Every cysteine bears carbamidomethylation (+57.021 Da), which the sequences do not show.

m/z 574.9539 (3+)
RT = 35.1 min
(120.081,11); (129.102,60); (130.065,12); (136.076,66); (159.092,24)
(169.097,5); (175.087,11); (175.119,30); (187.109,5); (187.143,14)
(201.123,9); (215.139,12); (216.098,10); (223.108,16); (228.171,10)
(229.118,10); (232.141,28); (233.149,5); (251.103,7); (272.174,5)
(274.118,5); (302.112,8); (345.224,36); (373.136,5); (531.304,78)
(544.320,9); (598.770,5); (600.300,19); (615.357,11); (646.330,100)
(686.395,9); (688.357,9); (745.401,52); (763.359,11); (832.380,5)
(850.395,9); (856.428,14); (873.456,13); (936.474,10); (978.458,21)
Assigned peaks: 175.119: y1+ +R; 232.141: y2+ +G; 345.224: y3+ +L; 531.304: y4+ +W; 646.330: y5+ +D; 745.401: y6+ +V; 873.456: y7+ +Q; 228.171: b2+ +VK; 600.300: b6+; 763.359: b7+ +Y; 850.395: b8+ +S; 978.458: b9+ +Q; 856.428: y7-NH3+; 832.380: b8-H2O+; 216.098: int SQ; 223.108: int YS-CO; 251.103: int YS; 274.118: int DW-CO; 302.112: int DW; 373.136: int AEGD; 136.076: Imm-Y; 159.092: Imm-W
Ranked matches:
1. VKAEGDYSQVDWLGR 0.98
Modified residues: none; Monoisotopic mass: 1721.8373 Da; Precursor mass error: +1.5 ppm; Share of listed intensity explained: 73%; Bonds covered: 10 of 14; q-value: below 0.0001; Protein match: Tetratricopeptide repeat family protein (CCNA_00637, A0A0H3C7F7); Residues: 722-736

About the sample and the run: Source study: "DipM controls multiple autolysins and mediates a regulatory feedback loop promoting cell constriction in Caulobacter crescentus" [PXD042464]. The sample originates from Caulobacter vibrioides. Sample conditions: strain: NA1000 derivative; material: cells; extract: anti-FLAG co-immunoprecipitation after formaldehyde crosslinking. The protein sample was treated with trypsin for digestion. The measurements used Q Exactive Plus as the mass spectrometer and HCD for fragmentation.